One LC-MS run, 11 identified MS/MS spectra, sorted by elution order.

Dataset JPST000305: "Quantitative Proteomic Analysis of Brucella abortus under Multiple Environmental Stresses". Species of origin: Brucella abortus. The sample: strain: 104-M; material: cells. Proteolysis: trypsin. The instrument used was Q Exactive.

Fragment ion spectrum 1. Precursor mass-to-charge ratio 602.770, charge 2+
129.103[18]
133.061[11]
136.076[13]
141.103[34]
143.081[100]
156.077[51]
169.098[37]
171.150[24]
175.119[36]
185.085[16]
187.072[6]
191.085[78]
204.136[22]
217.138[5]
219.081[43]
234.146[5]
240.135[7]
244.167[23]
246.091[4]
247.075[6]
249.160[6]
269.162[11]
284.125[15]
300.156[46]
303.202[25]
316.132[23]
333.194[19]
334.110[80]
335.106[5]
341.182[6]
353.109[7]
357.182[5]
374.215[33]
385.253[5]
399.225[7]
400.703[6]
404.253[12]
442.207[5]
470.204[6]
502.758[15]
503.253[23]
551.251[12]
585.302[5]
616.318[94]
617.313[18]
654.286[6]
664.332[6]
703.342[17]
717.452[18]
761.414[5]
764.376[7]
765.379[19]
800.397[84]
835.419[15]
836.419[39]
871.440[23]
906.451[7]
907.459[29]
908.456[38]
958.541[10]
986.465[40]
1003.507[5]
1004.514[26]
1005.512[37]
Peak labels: y1-H2O at 129.103, a2 at 191.085, b2 at 219.081, int. DAP at 284.125, y2 at 333.194, b3 at 334.110, y7^2 at 400.703, int. PGEW at 470.204, y5 at 616.318, y6 at 703.342, y7 at 800.397, y8 at 871.440, y9 at 986.465
ID: SMDAPSPGEWK (0.99)
Molecular formula: C52H77N13O18S
Bonds covered: 6 of 10
From protein: D-aminopeptidase (dap, Q579G4)
Residues whose order the peaks leave open: S1-M2, P7-E9, W10-K11

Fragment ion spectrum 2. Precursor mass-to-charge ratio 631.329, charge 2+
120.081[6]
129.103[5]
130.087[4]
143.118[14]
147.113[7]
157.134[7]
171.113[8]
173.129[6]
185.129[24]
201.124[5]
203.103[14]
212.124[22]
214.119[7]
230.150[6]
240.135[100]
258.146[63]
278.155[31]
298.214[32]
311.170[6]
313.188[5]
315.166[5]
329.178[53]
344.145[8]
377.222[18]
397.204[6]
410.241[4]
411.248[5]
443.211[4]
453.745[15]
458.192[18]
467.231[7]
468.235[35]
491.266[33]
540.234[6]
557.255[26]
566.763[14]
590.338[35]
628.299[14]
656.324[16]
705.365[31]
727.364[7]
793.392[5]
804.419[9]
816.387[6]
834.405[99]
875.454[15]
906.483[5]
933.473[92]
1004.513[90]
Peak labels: y1-H2O at 129.103, y1-NH3 at 130.087, int. AV-CO at 143.118, y1 at 147.113, int. IA-CO at 157.134, int. AV at 171.113, int. SI-CO at 173.129, int. IA at 185.129, int. SI at 201.124, int. VN at 214.119, a3 at 230.150, b3-H2O at 240.135, b3 at 258.146, y2 at 278.155, b4-H2O at 311.170, int. VNV at 313.188, b4 at 329.178, int. VED at 344.145, y3 at 377.222, b5-H2O at 410.241, int. VEDV at 443.211, int. EDVN at 458.192, y4 at 491.266, y5 at 590.338, y6 at 705.365, y7-H2O at 816.387, y7 at 834.405, y8 at 933.473, y9 at 1004.513
ID: GSIAVEDVNVMK (0.99)
Molecular formula: C53H92N14O19S
Bonds covered: 9 of 11
From protein: NADH-quinone oxidoreductase subunit K (nuoK, Q57DU1)
Residues whose order the peaks leave open: G1-I3

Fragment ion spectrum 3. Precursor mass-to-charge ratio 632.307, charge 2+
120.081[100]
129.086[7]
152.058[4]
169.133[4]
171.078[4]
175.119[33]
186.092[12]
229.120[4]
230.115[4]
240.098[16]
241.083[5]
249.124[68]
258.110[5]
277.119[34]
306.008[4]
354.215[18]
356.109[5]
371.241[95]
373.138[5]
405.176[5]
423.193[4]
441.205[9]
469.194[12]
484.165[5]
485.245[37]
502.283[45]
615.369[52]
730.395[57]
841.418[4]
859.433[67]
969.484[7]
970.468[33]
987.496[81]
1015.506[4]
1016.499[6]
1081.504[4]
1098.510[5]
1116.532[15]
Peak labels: immonium F at 120.081, y1 at 175.119, int. DL at 229.120, int. EQ-CO at 230.115, int. EQ-H2O at 240.098, a2 at 249.124, int. EQ at 258.110, b2 at 277.119, y3-NH3 at 354.215, y3 at 371.241, int. QED at 373.138, b3 at 405.176, y4 at 502.283, y5 at 615.369, y6 at 730.395, y7-H2O at 841.418, y7 at 859.433, y8-H2O at 969.484, y8-NH3 at 970.468, y8 at 987.496, y9 at 1116.532
ID: FEQEDLMPVR (0.99)
Molecular formula: C55H86N14O18S
Bonds covered: 8 of 9
From protein: Protein-L-isoaspartate O-methyltransferase (BruAb1_0899, Q57DM0)
Residues whose order the peaks leave open: P8-V9

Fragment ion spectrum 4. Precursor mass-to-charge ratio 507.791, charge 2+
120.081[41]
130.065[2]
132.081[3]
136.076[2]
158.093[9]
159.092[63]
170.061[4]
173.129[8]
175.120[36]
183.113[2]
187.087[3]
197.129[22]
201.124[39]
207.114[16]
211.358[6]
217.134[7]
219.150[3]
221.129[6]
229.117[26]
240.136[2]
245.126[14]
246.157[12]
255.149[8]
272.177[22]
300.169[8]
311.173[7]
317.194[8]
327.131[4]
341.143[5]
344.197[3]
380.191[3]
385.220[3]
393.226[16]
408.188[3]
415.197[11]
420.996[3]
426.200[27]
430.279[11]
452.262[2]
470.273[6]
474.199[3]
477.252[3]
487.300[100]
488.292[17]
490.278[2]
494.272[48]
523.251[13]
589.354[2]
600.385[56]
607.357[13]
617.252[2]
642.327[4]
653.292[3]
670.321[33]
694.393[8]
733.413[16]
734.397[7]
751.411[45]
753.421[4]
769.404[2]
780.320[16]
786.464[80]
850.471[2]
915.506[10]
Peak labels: y1-NH3 at 158.093, immonium W at 159.092, y1 at 175.120, a2 at 201.124, b2 at 229.117, y2 at 246.157, y3-NH3 at 300.169, y3 at 317.194, y7-NH3^2 at 385.220, b3 at 415.197, y4 at 430.279, y5-NH3 at 470.273, y5 at 487.300, y6 at 600.385, b7-H2O at 751.411, y7 at 786.464, y8 at 915.506
ID: VEWIGLAAR (0.99)
Molecular formula: C47H75N13O12
Bonds covered: 8 of 8
From protein: aminomethyltransferase (gcvT, Q578L1)
Residues whose order the peaks leave open: none

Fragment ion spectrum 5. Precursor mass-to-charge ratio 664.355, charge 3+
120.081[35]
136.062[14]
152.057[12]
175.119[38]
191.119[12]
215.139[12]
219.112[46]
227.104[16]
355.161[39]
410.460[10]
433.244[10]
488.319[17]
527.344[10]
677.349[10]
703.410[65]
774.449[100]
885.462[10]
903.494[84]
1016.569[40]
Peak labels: immonium F at 120.081, y1 at 175.119, a2 at 191.119, int. IT at 215.139, b2 at 219.112, int. PE at 227.104, int. PEQ at 355.161, b4 at 433.244, y4 at 488.319, y12-NH3^2 at 677.349, y6 at 703.410, y7 at 774.449, y8 at 903.494, y9 at 1016.569
ID: FAITSTPEQLEASQTLVR (0.90)
Molecular formula: C87H143N23O30
Bonds covered: 8 of 17
From protein: Guanine deaminase (BruAb1_0380, Q57F06)
Residues whose order the peaks leave open: F1-A2, I3-T4, S5-Q9, S13-Q14, T15-V17

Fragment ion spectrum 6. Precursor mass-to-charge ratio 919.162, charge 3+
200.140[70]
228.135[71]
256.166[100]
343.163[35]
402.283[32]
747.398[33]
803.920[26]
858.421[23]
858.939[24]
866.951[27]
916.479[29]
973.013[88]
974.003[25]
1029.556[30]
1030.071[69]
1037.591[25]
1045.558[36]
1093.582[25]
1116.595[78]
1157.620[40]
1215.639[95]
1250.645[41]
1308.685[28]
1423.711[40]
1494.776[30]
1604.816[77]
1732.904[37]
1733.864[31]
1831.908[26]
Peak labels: int. VQ-CO at 200.140, int. VQ at 228.135, b3 at 256.166, y3 at 402.283, y6 at 747.398, y17-NH3^2 at 858.421, y17^2 at 866.951, y18^2 at 916.479, y19^2 at 973.013, y20^2 at 1029.556, y9 at 1045.558, y21^2 at 1093.582, y10 at 1116.595, y23^2 at 1157.620, y25^2 at 1250.645, y16 at 1604.816, y17 at 1732.904
ID: AAIADGAQIIVQGSSSAVAGQITEDVRK (0.90)
Molecular formula: C116H199N35O42
Bonds covered: 12 of 27
From protein: Leu/Ile/Val-binding protein homolog 4 (BruAb2_0024, Q57A58)
Residues whose order the peaks leave open: A1-I3, A4-D5, G6-A7, G13-V18, G20-I22, T23-D25, V26-K28

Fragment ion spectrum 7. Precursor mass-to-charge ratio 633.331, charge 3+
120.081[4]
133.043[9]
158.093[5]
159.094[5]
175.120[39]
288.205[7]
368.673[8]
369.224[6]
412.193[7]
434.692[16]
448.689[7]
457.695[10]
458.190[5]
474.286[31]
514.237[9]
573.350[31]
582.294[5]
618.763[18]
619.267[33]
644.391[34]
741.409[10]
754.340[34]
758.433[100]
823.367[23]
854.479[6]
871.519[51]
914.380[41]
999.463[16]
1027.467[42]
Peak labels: immonium C(cam) at 133.043, y1-NH3 at 158.093, immonium W at 159.094, y1 at 175.120, y2 at 288.205, b7-H2O^2 at 368.673, b8-H2O^2 at 448.689, b8^2 at 457.695, y3 at 474.286, b9^2 at 514.237, y4 at 573.350, b5 at 582.294, y5 at 644.391, y6-NH3 at 741.409, y6 at 758.433, y7 at 871.519, b8 at 914.380, b9 at 1027.467
ID: QARPEGDC[+57.0215]LLNAVWLR (0.99)
Molecular formula: C82H132N26O24S
Bonds covered: 9 of 15
From protein: Dehydrogenase complex, E2 component, dihydrolipoamide acetyltransferase (BruAb2_1023, F8WJQ8)
Residues whose order the peaks leave open: Q1-E5, G6-C8

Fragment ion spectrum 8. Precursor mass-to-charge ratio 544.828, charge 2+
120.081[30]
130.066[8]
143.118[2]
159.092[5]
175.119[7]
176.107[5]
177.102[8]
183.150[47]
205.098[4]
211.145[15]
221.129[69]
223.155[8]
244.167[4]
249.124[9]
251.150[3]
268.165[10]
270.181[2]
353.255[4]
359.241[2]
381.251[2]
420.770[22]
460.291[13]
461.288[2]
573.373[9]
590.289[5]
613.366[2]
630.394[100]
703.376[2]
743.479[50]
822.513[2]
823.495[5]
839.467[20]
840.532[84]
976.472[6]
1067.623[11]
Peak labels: immonium F at 120.081, y1 at 175.119, int. PL-CO at 183.150, int. PL at 211.145, a2 at 221.129, b2 at 249.124, int. PLG at 268.165, y3 at 359.241, int. PLGL at 381.251, y8^2 at 420.770, y4 at 460.291, y5 at 573.373, y6-NH3 at 613.366, y6 at 630.394, y7 at 743.479, y8 at 840.532
ID: TFPLGLTLAR (0.99)
Molecular formula: C51H85N13O13
Bonds covered: 7 of 9
From protein: UbiH/COQ6 monooxygenase family (BruAb1_1875, Q57AZ7)
Residues whose order the peaks leave open: T1-F2, L8-A9

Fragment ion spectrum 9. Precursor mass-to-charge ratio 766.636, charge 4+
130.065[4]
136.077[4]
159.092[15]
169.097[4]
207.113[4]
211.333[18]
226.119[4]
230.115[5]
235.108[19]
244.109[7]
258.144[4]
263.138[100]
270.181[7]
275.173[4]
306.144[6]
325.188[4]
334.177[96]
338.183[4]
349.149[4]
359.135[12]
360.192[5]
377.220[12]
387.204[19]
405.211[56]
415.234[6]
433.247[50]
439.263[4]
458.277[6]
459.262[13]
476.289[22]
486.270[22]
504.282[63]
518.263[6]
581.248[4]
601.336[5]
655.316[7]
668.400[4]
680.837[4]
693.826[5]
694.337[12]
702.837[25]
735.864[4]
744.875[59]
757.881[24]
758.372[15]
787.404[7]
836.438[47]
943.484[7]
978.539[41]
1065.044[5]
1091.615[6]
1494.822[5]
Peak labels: immonium Y at 136.077, immonium W at 159.092, b2 at 230.115, y3-NH3 at 258.144, y3 at 275.173, b3-H2O at 325.188, b4-NH3 at 439.263, y6 at 518.263, b5-H2O at 601.336, y7 at 655.316, b7-NH3 at 787.404, y16^2 at 836.438, y18^2 at 943.484, y10 at 978.539, y20^2 at 1065.044, y11 at 1091.615
ID: QTIIYNAMGWDVPQMSHIPLIHGADGAK (0.90)
Molecular formula: C137H211N37O39S2
Bonds covered: 9 of 27
From protein: Glutamate--tRNA ligase 2 (gltX2, Q57CZ2)
Residues whose order the peaks leave open: Q1-T2, I3-M8, G9-W10, D11-V12, P13-H17, P19-I21, G23-D25, G26-K28

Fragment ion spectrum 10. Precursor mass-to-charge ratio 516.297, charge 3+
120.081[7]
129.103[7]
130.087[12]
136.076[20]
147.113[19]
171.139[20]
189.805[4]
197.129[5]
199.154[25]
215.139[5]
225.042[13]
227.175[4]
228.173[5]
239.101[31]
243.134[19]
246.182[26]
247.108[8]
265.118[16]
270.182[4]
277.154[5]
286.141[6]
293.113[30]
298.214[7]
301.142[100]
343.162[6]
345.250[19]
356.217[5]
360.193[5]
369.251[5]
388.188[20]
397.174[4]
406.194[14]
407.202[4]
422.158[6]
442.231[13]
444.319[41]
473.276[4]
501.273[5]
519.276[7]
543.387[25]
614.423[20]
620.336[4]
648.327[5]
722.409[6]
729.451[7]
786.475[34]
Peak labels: y1-H2O at 129.103, y1-NH3 at 130.087, immonium Y at 136.076, y1 at 147.113, int. IE-CO at 215.139, int. LI at 227.175, y2-H2O at 228.173, int. IE at 243.134, y2 at 246.182, a2 at 265.118, int. AVV at 270.182, int. YL at 277.154, int. LGD at 286.141, b2 at 293.113, int. VVV at 298.214, int. GDAV at 343.162, y3 at 345.250, int. LIE at 356.217, int. AVVV at 369.251, b3-H2O at 388.188, b3 at 406.194, y4 at 444.319, b4-H2O at 501.273, b4 at 519.276, y5 at 543.387, y6 at 614.423, b5 at 648.327, y7 at 729.451, y8 at 786.475
ID: EYLIELGDAVVVVK (0.99)
Molecular formula: C72H119N15O22
Bonds covered: 12 of 13
From protein: DUF1269 domain-containing protein (BruAb2_0845, Q577E7)
Residues whose order the peaks leave open: E1-Y2

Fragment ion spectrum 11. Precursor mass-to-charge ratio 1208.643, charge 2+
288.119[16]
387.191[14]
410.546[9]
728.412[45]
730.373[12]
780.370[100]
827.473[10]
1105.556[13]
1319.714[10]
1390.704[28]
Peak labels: b3 at 288.119, b4 at 387.191, y6 at 728.412, y7 at 827.473, y9 at 1105.556, y11 at 1319.714
ID: ESAVIQALDVATIYDVPIAYHK (0.90)
Molecular formula: C111H174N26O34
Bonds covered: 6 of 21
From protein: CTP synthase (pyrG, Q57D05)
Residues whose order the peaks leave open: E1-A3, I5-A11, T12-I13, Y14-D15, P17-K22